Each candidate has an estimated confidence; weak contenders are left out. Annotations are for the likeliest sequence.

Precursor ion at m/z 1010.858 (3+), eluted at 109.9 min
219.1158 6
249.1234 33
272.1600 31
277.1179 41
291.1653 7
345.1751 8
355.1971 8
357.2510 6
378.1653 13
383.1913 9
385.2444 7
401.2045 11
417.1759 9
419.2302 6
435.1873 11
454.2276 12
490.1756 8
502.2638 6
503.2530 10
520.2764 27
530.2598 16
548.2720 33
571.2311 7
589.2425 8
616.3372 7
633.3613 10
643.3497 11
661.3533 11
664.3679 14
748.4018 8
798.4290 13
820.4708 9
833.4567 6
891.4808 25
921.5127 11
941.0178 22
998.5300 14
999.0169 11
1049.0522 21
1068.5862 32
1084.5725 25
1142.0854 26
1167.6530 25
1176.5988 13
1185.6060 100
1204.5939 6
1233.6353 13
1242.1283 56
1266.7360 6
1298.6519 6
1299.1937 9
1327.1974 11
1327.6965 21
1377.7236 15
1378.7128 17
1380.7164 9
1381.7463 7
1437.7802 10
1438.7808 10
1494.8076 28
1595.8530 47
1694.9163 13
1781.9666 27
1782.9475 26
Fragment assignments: a2 (249.1234), internal TGL (272.1600), b2 (277.1179), y3 (291.1653), internal SVTG (345.1751), b3 (378.1653), internal TGLI (385.2444), internal ETGL (401.2045), b4-H2O (417.1759), b4 (435.1873), y4 (454.2276), a5 (520.2764), b5-H2O (530.2598), b5 (548.2720), a6 (633.3613), b6-H2O (643.3497), b6 (661.3533), y6 (664.3679), y15++ (798.4290), y7 (820.4708), y17++ (891.4808), y8 (921.5127), y18++ (941.0178), y19++ (998.5300), y20++ (1049.0522), y9 (1068.5862), y21++ (1084.5725), y22++ (1142.0854), y10 (1167.6530), y23-H2O++ (1176.5988), y23++ (1185.6060), y24-NH3++ (1233.6353), y24++ (1242.1283), y11 (1266.7360), y26++ (1327.1974), y26++ 13C (1327.6965), y27++ (1377.7236), y13 (1437.7802), y13 13C (1438.7808), y14 (1494.8076), y15 (1595.8530), y16 (1694.9163), y17 (1781.9666)
Sequence: FETGLISDATDVSVTGGNVVFTRPIYSGK (0.90)
Mods: none | Molecular formula: C135H212N34O45 | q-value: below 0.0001 | Observed mass: 3029.552 Da | Residues whose order the peaks leave open: F1-E2, G17-N18, P24-I25, S27-K29

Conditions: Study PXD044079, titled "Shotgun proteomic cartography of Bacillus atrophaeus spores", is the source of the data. Species: Bacillus atrophaeus ATCC 9372. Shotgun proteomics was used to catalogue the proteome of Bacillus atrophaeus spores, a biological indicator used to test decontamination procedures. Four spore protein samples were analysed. Recorded for this sample: strain: ATCC 9372; material: spores; extract: SDS-PAGE single band, trypsin digest. The digesting enzyme was trypsin. Instrument for these spectra: Q Exactive HF.